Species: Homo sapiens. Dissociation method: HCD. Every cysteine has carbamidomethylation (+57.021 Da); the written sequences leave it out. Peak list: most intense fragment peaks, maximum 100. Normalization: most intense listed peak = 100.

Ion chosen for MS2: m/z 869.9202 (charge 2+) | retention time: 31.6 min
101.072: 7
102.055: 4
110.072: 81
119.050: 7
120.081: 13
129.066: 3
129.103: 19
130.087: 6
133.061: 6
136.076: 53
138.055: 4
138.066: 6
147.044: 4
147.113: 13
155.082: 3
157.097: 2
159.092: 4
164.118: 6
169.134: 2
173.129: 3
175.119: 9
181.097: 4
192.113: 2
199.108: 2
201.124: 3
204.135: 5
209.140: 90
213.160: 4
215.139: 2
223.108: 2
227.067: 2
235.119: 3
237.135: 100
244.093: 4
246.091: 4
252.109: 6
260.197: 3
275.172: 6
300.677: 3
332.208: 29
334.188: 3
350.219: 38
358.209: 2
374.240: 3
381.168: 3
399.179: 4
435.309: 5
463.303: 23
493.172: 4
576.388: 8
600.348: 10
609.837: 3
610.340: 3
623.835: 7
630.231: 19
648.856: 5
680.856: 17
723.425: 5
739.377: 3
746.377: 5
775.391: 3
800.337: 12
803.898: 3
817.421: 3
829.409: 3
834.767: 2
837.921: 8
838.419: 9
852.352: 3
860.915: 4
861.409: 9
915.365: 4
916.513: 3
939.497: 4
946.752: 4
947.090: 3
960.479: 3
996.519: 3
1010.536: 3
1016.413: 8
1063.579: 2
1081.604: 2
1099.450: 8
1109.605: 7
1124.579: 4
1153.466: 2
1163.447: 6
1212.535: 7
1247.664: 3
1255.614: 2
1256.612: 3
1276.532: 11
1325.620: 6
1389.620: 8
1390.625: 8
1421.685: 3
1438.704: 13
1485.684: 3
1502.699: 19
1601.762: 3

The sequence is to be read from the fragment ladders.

Precursor m/z = 869.9202, charge = 2+, neutral mass = 1737.826 Da.

Start at 19.018 (water plus a proton) and follow the y series from the C-terminus:
y 493.172: +474.154 = a gap of unknown composition
y 630.231: +137.059 = H
y 800.337: +170.106 = a gap that fits A + V, or G + L/I (order open)
y 915.365: +115.028 = D
y 1016.413: +101.048 = T
y 1163.447: +147.034 = M(+15.99)
y 1276.532: +113.085 = L/I
y 1389.620: +113.088 = L/I
y 1502.699: +113.079 = L/I
y 1601.762: +99.063 = V
Last y ion to whole peptide (MH+): 137.07 = H

The b-ion series, read from the N-terminus, with a start of 1.007 (one proton):
b2 237.135: +236.128 = a gap that fits H + V (order open)
b3 350.219: +113.084 = L/I
b4 463.303: +113.084 = L/I
b5 576.388: +113.085 = L/I
b6 723.425: +147.037 = M(+15.99)
b8 939.497: +216.072 = a gap that fits D + T, or E + S (order open)
b9 996.519: +57.022 = G
b10 1109.605: +113.086 = L/I

Sequence with mass gaps: HVLLLM(ox)TDGLH[474.154]. Mass does not tell L from I, so L stands for either.

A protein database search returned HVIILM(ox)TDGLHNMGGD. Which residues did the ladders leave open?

NMGGD weighs 474.153, for the gap of 474.154.
Calculated mass 1737.818 Da; observed 1737.826 Da.

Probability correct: 0.99
Fragment assignments: 237.135 is b2+, 209.140 is a2+, 110.072 is Imm-H, 350.219 is b3+, 332.208 is b3-H2O+, 463.303 is b4+, 630.231 is y6+, 1502.699 is y14+, 680.856 is b12++, 1438.704 is y14-CH4SO+, 800.337 is y8+, 1276.532 is y12+, 838.419 is precursor-CH4SO++ iso1, 861.409 is precursor-NH3++, 576.388 is b5+, 1390.625 is y13+ iso1, 1389.620 is y13+, 1016.413 is y10+, 1099.450 is y11-CH4SO+, 837.921 is precursor-CH4SO++, 623.835 is b11++, 1109.605 is b10+, 1212.535 is y12-CH4SO+, 1163.447 is y11+, 1325.620 is y13-CH4SO+, 252.109 is internal HN, 723.425 is b6+, 435.309 is a4+, 746.377 is b13++, 246.091 is internal NM, 939.497 is b8+, 213.160 is internal VI, 493.172 is y5+, 860.915 is precursor-H2O++, 915.365 is y9+, 1485.684 is y14-NH3+, 1601.762 is y15+, 996.519 is b9+, 1081.604 is a10+
Probable second peptide in the scan: NFHNYFGGSEIVVAGK (2+, m/z 869.93): 147.113 is y1+, 204.135 is y2+, 275.172 is y3+, 374.240 is y4+, 399.179 is b3+, 916.513 is y10+, 1063.579 is y11+, 1153.466 is b10+